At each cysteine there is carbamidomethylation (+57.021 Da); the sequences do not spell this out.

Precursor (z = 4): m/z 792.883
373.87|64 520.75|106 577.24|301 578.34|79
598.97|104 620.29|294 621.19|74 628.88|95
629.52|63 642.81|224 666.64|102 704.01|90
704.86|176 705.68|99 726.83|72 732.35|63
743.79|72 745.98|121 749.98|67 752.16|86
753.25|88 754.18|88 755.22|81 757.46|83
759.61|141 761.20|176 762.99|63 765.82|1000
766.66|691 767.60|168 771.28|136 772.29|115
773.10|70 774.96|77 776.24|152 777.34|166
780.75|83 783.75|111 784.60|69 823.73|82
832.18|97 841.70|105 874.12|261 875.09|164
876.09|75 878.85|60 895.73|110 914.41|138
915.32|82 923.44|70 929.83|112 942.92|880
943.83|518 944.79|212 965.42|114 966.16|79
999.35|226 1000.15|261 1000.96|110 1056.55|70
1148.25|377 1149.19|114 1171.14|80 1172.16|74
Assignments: 598.97: b5, 620.29: y10²⁺, 628.88: y17³⁺, 666.64: y18³⁺, 745.98: b6, 765.82: y21³⁺, 771.28: y6, 776.24: y14²⁺, 874.12: b7, 875.09: b7+i, 914.41: y16²⁺, 942.92: y17²⁺, 965.42: b18²⁺, 999.35: y18²⁺, 1148.25: y21²⁺
First choice: CPEVLFQPSLIGM(ox)EAAGIHETTYNSIM(ox)K
Confidence in the match: 0.65
Next best: CPEVLFQPSIIGM(ox)EAAGIHETTYNSIM(ox)K [0.25]
Measured neutral mass: 3167.503 Da

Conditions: The sample was digested using trypsin. The peptide ions were fragmented by CID. Fragment m/z values are accurate only to about 0.5.